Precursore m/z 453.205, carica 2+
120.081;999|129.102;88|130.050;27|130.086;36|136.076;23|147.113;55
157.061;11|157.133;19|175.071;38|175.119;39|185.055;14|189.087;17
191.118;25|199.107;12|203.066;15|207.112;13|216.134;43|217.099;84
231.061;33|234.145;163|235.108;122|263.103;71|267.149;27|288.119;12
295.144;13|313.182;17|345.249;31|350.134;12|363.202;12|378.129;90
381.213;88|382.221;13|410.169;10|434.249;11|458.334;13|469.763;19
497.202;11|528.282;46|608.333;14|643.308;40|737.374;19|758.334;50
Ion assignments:
120.081 imm(F)
234.145 y2
235.108 a2
378.129 b3
129.102 y1-H2O
381.213 y3
263.103 b2
147.113 y1
758.334 y6
528.282 y4
216.134 y2-H2O
643.308 y5
130.086 y1-NH3
231.061 internal-DD
267.149 internal-FF-CO
203.066 internal-DD-CO
295.144 internal-FF
350.134 a3
363.202 y3-H2O
497.202 internal-DFFS
410.169 internal-DFF
Interpretation: FDDFFSK
Probability correct: 0.99
Mods: none; Monoisotopic mass: 904.3967 Da; Bonds covered: 6 of 6; Protein: 6-phosphogluconate dehydrogenase, decarboxylating (AA0117_g11404, A0A177D5X7); Residues: 393-399; Specificity: one end was not made by the enzyme; Order not shown by the fragments: none

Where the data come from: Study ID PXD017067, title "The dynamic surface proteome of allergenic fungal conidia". Sample conditions: organism: Alternaria alternata; material: resting conidia. Digestion protease: trypsin. Instrument for these spectra: Q Exactive.